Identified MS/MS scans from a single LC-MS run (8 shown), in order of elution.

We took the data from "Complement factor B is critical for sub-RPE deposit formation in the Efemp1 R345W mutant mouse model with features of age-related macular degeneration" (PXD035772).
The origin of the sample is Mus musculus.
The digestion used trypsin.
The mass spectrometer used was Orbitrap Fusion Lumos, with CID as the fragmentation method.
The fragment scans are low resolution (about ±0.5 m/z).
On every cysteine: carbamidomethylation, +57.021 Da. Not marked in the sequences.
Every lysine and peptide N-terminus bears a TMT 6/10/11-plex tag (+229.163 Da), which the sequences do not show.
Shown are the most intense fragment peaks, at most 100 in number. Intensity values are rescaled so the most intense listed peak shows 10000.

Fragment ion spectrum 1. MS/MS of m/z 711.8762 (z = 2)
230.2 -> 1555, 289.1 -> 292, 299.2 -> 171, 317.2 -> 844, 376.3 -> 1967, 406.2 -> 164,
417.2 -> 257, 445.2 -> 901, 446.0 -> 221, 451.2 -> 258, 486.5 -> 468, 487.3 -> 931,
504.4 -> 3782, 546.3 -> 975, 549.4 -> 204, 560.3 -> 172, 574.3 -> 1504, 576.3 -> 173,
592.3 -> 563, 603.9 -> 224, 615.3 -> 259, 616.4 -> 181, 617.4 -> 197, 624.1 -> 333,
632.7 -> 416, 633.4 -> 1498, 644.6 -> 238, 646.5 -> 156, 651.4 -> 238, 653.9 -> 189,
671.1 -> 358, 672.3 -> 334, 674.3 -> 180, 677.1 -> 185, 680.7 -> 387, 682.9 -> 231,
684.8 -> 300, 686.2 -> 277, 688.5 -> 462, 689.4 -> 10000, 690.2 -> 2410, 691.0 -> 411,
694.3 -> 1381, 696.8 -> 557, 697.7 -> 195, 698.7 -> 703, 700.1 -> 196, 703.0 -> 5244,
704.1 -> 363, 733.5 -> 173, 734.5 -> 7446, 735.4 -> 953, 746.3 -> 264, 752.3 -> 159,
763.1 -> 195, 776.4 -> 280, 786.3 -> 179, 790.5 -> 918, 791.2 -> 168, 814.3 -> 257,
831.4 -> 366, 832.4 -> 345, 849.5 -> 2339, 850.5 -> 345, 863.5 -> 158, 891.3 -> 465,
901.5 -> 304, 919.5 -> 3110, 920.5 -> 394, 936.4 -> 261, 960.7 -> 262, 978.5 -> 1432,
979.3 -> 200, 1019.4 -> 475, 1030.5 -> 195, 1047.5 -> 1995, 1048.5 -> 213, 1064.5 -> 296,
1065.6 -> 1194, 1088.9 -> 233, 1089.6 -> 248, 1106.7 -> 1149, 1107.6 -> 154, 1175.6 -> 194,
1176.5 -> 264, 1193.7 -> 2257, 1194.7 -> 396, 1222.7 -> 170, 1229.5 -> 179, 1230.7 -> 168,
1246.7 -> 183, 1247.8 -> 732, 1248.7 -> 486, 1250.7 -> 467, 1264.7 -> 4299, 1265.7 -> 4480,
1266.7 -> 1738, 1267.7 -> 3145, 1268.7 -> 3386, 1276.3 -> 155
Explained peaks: 317.2 = b1; 376.3 = y1; 445.2 = b2; 446.0 = b2 13C; 486.5 = y2-H2O; 487.3 = y2-NH3; 504.4 = y2; 546.3 = a3; 574.3 = b3; 615.3 = y3-H2O; 633.4 = y3; 689.4 = b4; 690.2 = b4 13C; 703.0 = p-H2O++; 734.5 = y4; 735.4 = y4 13C; 790.5 = b5; 831.4 = y5-H2O; 849.5 = y5; 850.5 = y5 13C; 901.5 = b6-H2O; 919.5 = b6; 920.5 = b6 13C; 978.5 = y6; 979.3 = y6 13C; 1047.5 = b7; 1048.5 = b7 13C; 1089.6 = y7-NH3; 1106.7 = y7; 1107.6 = y7 13C
Proposed peptide: SQEDTEQK
Reliability: 99%
Share of listed intensity explained: 56%
Backbone bonds with an ion: 7 of 7
From protein: DNA replication licensing factor MCM3 (Mcm3, P25206)

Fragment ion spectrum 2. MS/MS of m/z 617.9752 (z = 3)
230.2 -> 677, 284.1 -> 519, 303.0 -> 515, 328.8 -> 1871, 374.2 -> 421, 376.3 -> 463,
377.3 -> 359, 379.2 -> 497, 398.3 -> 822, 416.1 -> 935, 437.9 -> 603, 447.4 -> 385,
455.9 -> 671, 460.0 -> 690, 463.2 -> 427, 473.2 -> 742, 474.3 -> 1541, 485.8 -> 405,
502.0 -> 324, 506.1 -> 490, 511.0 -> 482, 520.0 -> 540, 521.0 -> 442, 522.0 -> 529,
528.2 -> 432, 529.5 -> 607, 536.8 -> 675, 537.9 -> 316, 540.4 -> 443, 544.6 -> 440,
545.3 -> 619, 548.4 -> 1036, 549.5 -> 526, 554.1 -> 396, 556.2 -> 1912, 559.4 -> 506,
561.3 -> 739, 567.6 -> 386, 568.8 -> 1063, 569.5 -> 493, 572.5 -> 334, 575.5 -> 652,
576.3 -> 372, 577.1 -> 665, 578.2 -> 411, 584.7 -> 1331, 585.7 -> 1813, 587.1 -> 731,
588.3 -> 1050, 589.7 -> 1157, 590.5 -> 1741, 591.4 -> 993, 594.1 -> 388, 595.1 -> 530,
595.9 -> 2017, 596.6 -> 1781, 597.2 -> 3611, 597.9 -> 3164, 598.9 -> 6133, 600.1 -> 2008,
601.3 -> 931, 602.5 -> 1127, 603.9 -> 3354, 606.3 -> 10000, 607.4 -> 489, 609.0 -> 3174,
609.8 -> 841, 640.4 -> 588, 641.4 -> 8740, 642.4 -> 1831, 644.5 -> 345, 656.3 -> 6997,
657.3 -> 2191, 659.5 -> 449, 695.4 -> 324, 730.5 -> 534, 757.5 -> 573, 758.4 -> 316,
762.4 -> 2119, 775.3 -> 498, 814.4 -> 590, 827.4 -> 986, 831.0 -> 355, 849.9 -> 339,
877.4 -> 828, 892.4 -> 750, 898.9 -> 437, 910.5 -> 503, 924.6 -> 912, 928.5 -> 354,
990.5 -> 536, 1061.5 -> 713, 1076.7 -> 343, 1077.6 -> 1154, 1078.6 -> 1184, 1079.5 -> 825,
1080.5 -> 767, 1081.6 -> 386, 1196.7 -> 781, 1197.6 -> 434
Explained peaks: 303.0 = y3; 328.8 = y7++; 374.2 = y4; 398.3 = b2-H2O or b7++; 416.1 = b2; 548.4 = b10++; 559.4 = y6; 598.9 = b11++; 606.3 = y13++; 641.4 = b5; 642.4 = b5 13C; 656.3 = y7; 657.3 = y7 13C; 757.5 = y8; 758.4 = y8 13C; 814.4 = y9; 924.6 = b8; 928.5 = y10; 1077.6 = b10-H2O; 1196.7 = b11; 1197.6 = b11 13C
Proposed peptide: GEPGAPGENGTPGQAGAR
Reliability: 99%
Share of listed intensity explained: 41%
Backbone bonds with an ion: 9 of 17
From protein: Collagen alpha-2(I) chain (Col1a2, Q01149)

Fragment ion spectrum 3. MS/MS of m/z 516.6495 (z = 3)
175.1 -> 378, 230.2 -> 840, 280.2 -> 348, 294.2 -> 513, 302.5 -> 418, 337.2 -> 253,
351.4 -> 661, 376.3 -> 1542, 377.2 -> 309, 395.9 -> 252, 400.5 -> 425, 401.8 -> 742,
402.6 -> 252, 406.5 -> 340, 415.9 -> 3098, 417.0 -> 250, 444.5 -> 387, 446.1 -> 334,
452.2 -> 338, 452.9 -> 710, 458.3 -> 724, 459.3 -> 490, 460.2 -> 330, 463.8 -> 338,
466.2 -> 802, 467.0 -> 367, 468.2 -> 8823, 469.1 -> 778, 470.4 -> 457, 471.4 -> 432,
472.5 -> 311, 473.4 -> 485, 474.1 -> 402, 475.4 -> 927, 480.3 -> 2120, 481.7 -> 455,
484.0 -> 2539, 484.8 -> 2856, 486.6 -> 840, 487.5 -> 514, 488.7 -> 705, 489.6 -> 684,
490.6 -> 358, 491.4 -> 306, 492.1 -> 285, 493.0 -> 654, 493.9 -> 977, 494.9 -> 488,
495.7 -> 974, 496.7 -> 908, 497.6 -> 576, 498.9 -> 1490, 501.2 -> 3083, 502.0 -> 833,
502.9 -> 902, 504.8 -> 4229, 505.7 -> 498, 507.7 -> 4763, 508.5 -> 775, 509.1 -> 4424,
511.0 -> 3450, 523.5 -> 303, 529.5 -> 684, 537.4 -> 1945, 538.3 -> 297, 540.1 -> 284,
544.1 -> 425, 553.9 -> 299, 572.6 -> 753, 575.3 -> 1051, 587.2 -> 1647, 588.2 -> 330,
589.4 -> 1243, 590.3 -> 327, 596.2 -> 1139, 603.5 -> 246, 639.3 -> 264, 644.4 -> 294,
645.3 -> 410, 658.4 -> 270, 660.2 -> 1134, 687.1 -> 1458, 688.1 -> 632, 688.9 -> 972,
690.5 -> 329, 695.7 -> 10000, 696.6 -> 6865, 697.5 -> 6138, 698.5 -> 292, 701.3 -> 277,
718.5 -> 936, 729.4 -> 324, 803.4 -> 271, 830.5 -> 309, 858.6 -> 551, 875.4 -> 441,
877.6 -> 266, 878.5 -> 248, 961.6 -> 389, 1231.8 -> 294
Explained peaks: 376.3 = y1; 377.2 = y1 13C; 415.9 = b3++; 475.4 = y2; 480.3 = b4++; 511.0 = p-H2O+++; 537.4 = b5++; 587.2 = b6++; 589.4 = y3; 590.3 = y3 13C; 718.5 = y4; 830.5 = b3; 961.6 = y6
Proposed peptide: KNEENVK
Reliability: 90%
Share of listed intensity explained: 16%
Backbone bonds with an ion: 5 of 6
From protein: Replication factor C subunit 1 (Rfc1, P35601)

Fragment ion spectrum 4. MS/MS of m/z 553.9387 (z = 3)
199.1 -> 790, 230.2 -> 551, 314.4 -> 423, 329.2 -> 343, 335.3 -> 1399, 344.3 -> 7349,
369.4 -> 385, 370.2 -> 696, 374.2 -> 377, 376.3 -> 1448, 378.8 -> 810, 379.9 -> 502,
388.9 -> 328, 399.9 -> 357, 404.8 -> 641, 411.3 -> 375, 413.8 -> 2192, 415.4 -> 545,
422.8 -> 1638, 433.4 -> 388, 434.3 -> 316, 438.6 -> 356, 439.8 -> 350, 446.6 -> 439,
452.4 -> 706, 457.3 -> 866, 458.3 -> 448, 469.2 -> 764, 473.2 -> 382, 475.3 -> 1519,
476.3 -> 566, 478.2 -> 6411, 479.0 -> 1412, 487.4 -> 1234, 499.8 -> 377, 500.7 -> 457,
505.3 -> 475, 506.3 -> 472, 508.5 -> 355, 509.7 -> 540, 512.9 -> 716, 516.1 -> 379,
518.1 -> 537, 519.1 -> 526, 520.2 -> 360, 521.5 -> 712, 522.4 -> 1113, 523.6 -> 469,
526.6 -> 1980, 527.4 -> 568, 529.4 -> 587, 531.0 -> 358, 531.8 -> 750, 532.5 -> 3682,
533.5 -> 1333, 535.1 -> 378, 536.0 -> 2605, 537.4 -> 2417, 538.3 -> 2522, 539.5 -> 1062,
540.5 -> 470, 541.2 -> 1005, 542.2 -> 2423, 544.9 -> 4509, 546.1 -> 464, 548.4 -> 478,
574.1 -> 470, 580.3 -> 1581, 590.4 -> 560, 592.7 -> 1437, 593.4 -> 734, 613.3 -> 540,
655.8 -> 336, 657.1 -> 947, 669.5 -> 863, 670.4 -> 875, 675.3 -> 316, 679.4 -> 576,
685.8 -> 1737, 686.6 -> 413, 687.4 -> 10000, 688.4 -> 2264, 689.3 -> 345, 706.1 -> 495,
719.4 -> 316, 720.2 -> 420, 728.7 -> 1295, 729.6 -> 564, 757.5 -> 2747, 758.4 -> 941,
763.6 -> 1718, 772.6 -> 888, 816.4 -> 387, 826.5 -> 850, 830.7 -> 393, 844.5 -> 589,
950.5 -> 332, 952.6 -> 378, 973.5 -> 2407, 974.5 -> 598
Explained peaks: 344.3 = y6++; 374.2 = y3; 413.8 = b6-H2O++; 422.8 = b6++; 457.3 = y4-H2O; 475.3 = y4; 476.3 = y4 13C; 478.2 = b7-H2O++; 487.4 = b7++; 536.0 = b8++; 541.2 = b3; 590.4 = y5; 670.4 = b11-H2O++ or y6-NH3; 687.4 = y6; 688.4 = y6 13C; 757.5 = b5; 758.4 = b5 13C; 816.4 = y7; 826.5 = b6-H2O; 844.5 = b6; 973.5 = b7; 974.5 = b7 13C
Proposed peptide: VPDSESEPDTAQR
Reliability: 99%
Share of listed intensity explained: 43%
Backbone bonds with an ion: 7 of 12
From protein: Ribosomal RNA processing protein 1 homolog B (Rrp1b, Q91YK2)

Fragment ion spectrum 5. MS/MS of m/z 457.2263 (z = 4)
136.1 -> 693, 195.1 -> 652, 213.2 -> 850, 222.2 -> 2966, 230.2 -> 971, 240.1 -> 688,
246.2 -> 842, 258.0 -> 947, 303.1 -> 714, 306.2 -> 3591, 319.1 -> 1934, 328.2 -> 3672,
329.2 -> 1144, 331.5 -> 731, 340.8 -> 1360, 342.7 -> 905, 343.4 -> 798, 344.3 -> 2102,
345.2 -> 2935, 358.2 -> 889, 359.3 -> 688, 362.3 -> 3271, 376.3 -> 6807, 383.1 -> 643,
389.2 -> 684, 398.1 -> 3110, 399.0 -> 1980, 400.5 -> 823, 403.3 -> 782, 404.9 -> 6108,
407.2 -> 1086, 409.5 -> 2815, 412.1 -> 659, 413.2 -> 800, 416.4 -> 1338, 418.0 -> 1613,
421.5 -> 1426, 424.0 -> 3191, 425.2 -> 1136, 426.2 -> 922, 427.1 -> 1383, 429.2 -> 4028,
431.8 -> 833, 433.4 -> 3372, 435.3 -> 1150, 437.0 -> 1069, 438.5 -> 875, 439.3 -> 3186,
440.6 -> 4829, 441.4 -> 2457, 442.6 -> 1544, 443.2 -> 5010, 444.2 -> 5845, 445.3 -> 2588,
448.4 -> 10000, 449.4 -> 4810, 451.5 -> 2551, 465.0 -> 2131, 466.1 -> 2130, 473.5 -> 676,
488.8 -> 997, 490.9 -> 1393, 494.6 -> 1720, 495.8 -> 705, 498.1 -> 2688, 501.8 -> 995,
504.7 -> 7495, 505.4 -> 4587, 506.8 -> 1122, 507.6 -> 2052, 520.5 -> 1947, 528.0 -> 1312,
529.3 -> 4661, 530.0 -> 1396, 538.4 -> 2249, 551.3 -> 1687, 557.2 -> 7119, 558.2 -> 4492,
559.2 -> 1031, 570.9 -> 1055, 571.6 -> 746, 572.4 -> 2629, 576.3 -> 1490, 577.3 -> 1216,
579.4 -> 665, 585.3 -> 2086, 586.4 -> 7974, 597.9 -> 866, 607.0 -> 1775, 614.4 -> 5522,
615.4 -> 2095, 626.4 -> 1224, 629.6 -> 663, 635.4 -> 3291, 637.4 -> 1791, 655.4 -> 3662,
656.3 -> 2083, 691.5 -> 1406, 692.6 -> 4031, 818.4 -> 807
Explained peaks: 136.1 = imm(Y); 306.2 = y2; 328.2 = y5++; 345.2 = b1; 376.3 = b5++; 404.9 = y9+++; 424.0 = y10+++; 440.6 = b6++; 443.2 = y3; 444.2 = b2; 504.7 = b7++; 529.3 = a3; 538.4 = y8++; 557.2 = b3; 586.4 = b8++; 607.0 = y9++; 614.4 = b4; 615.4 = b4 13C; 635.4 = y10++; 655.4 = y5; 656.3 = y5 13C; 692.6 = b10++; 818.4 = y6
Proposed peptide: DVLGHEQYPDHMR
Reliability: 99%
Share of listed intensity explained: 42%
Backbone bonds with an ion: 10 of 12
From protein: Transmembrane glycoprotein NMB (Gpnmb, Q99P91)

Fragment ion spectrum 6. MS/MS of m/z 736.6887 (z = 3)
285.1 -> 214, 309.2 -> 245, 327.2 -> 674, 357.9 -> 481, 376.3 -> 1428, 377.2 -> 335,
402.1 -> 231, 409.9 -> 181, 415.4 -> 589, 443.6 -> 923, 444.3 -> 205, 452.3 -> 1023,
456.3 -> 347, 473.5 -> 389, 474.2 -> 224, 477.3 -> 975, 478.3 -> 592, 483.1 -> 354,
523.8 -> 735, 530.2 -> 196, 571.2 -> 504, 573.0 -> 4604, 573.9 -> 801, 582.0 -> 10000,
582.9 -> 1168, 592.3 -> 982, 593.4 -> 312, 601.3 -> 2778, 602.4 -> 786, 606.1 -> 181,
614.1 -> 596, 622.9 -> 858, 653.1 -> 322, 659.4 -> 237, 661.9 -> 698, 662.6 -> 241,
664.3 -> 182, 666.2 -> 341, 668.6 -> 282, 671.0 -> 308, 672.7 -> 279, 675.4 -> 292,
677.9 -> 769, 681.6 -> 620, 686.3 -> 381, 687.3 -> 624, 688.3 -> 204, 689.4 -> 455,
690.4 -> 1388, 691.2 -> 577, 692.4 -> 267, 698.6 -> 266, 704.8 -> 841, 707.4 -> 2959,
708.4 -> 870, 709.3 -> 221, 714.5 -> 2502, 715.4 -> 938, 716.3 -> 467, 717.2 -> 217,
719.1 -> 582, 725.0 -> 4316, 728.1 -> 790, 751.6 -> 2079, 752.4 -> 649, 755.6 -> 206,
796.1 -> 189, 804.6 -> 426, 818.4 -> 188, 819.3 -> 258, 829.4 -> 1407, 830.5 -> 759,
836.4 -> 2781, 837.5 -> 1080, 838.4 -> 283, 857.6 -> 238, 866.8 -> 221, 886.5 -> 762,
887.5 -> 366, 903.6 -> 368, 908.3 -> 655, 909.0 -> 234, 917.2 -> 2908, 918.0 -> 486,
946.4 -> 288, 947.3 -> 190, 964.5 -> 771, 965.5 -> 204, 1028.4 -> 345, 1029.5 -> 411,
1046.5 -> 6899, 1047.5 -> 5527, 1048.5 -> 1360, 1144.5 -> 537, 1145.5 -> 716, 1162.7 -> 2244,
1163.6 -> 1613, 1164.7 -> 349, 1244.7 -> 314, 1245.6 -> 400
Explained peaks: 376.3 = y1; 377.2 = y1 13C; 443.6 = b8++; 477.3 = y2; 523.8 = b9++; 530.2 = b4; 582.0 = y8++; 592.3 = y3; 593.4 = y3 13C; 601.3 = b5; 602.4 = b5 13C; 622.9 = b11++; 661.9 = y9++; 690.4 = y10++ or y4-NH3; 707.4 = y4; 708.4 = y4 13C; 714.5 = b6; 715.4 = b6 13C; 751.6 = b13++; 804.6 = y12++; 829.4 = b7; 830.5 = b7 13C; 836.4 = y5; 837.5 = y5 13C; 886.5 = b8; 887.5 = b8 13C; 917.2 = b16++; 964.5 = y6; 965.5 = y6 13C; 1046.5 = b9; 1047.5 = b9 13C; 1162.7 = y8; 1163.6 = y8 13C; 1244.7 = b11
Proposed peptide: GDAGALDGCPTQEDDTK
Reliability: 99%
Share of listed intensity explained: 62%
Backbone bonds with an ion: 12 of 16
From protein: AHNAK nucleoprotein 2 (Ahnak2, A0A7N9VR94)

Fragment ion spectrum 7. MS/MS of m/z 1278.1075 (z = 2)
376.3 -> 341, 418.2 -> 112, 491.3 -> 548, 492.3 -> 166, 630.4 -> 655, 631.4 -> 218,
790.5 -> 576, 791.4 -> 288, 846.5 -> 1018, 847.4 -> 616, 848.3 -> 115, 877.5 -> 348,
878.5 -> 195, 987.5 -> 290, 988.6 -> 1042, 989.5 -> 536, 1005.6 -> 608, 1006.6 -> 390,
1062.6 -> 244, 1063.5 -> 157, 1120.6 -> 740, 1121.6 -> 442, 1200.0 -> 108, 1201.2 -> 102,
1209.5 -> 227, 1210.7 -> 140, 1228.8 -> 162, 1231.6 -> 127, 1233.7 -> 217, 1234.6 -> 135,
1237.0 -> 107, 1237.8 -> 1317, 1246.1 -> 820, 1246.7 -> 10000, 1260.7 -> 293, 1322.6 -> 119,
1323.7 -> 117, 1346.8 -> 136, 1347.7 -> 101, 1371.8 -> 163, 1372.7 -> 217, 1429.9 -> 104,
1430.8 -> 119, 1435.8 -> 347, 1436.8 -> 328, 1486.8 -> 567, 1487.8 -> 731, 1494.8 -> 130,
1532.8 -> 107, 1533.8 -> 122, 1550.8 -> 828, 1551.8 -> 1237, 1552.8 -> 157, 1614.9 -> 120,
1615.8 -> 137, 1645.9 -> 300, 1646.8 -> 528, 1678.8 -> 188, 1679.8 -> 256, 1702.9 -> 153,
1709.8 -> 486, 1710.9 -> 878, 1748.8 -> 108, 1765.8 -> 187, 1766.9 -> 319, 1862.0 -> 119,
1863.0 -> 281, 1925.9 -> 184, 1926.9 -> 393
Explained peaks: 376.3 = y1; 491.3 = y2; 492.3 = y2 13C; 630.4 = b4; 631.4 = b4 13C; 790.5 = y5; 791.4 = y5 13C; 846.5 = b6; 847.4 = b6 13C; 877.5 = y6; 878.5 = y6 13C; 987.5 = y7-H2O; 988.6 = y7-NH3; 989.5 = y7-NH3 13C; 1005.6 = y7; 1006.6 = y7 13C; 1062.6 = b8; 1063.5 = b8 13C; 1120.6 = y8; 1121.6 = y8 13C; 1209.5 = b9; 1233.7 = y9; 1234.6 = y9 13C; 1435.8 = b11; 1436.8 = b11 13C; 1532.8 = b12-H2O; 1533.8 = b12-H2O 13C; 1550.8 = b12; 1678.8 = b13; 1709.8 = y13; 1765.8 = b14; 1863.0 = b15
Proposed peptide: TSPDTDSEM(ox)LIDQSPSDDK
Reliability: 99%
Share of listed intensity explained: 38%
Backbone bonds with an ion: 12 of 18
From protein: Soluble lamin-associated protein of 75 kDa (Fam169a, Q5XG69)

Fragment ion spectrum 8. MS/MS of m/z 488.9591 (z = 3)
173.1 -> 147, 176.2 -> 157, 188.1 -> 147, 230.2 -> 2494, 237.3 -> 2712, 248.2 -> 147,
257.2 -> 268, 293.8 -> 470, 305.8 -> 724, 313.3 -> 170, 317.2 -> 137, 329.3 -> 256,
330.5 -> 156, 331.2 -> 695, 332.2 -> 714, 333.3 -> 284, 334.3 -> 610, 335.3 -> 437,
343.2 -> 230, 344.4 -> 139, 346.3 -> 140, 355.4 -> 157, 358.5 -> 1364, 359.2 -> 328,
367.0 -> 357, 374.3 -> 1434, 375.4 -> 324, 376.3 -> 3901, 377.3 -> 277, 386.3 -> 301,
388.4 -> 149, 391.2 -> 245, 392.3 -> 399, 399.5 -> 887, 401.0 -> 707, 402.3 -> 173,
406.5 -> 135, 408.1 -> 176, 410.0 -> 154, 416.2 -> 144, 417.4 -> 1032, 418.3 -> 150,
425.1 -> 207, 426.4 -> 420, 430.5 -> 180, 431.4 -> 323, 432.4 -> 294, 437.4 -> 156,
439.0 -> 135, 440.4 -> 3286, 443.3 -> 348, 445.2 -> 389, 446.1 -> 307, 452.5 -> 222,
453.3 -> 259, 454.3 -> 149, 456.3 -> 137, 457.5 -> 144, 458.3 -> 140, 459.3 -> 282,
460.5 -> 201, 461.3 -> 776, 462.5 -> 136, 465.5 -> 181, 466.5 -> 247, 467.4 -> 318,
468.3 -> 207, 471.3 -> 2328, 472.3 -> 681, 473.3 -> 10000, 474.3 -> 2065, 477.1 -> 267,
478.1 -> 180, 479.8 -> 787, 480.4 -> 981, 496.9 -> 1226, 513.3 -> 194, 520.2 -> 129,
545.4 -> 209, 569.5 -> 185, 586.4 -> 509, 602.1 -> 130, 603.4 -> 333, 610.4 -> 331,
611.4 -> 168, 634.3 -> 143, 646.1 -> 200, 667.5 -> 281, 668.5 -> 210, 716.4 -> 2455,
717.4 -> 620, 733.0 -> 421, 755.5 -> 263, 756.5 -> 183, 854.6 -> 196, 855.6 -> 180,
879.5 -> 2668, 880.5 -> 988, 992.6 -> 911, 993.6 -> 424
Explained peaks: 237.3 = y2++; 358.5 = b4++; 376.3 = y1; 377.3 = y1 13C; 440.4 = b5++; 461.3 = a2; 471.3 = b2-H2O; 473.3 = y2; 474.3 = y2 13C; 496.9 = b6++; 586.4 = y3; 603.4 = b3; 716.4 = b4; 717.4 = b4 13C; 879.5 = b5; 880.5 = b5 13C; 992.6 = b6; 993.6 = b6 13C
Proposed peptide: QMNLYIPK
Reliability: 99%
Share of listed intensity explained: 57%
Backbone bonds with an ion: 5 of 7
From protein: Corticosteroid-binding globulin (Serpina6, Q06770)